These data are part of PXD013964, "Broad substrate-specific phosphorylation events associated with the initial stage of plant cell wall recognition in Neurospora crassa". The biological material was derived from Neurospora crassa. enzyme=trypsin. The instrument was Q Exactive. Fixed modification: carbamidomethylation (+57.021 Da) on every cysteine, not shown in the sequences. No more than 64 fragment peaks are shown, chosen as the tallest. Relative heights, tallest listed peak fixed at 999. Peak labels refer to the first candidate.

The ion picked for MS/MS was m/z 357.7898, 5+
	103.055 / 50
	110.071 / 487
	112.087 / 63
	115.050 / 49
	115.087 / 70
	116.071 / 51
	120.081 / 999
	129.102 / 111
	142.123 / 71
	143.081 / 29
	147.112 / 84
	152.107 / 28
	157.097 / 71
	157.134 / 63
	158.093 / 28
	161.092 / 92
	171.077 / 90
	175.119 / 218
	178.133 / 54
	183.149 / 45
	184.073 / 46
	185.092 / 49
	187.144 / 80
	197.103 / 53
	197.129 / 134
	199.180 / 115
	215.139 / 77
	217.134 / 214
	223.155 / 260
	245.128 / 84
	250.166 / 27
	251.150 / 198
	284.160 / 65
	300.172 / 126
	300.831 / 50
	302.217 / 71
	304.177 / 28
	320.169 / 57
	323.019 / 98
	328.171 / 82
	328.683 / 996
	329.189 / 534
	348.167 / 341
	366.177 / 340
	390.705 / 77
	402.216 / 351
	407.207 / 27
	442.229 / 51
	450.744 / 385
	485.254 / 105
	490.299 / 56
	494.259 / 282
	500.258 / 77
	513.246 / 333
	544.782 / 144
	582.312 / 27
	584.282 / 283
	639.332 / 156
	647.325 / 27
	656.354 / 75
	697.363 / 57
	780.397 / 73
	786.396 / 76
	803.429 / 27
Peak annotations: 175.12 is y_1 +R, 329.19 is y_3 +PG, 300.17 is y_6^2 +GGR, 656.35 is y_7 +G, 328.68 is y_7^2, 803.43 is y_8 +F, 402.22 is y_8^2, 450.74 is y_9^2 +P, 300.83 is y_9^3, 494.26 is y_10^2 +S, 544.78 is y_11^2 +T, 251.15 is b_2 +HI, 366.18 is b_3 +D, 513.25 is b_4 +F, 584.28 is b_5 +A, 697.36 is b_6 +L, 158.09 is y_1-NH3, 582.31 is y_6-NH3, 639.33 is y_7-NH3, 320.17 is y_7-NH3^2, 786.40 is y_8-NH3, 442.23 is y_9-NH3^2, 485.25 is y_10-H2O^2, 348.17 is b_3-H2O, 780.40 is b_7-H2O, 390.71 is b_7-H2O^2, 223.16 is a_2, 115.05 is internal-GG, 157.10 is internal-SP-CO, 185.09 is internal-SP, 187.14 is internal-LT-CO, 197.13 is internal-LT-H2O, 215.14 is internal-LT, 217.13 is internal-PF-CO, 245.13 is internal-PF, 328.17 is internal-GGGR, 110.07 is imm H, 112.09 is imm R-NH3, 120.08 is imm F
Suggested sequence: HIDFALTSPFGGGRPGR
How sure: almost certain
Mods: none | Chemical formula: C80H121N25O22 | Explained intensity: 84% | Protein match: 40S ribosomal protein S9 (un-16, Q7SDY7) | Protein positions: 153-169 | Organism: Neurospora crassa | Neutral mass: 1783.913 Da | Order taken from the database: H1-I2, G12-R14, P15-G16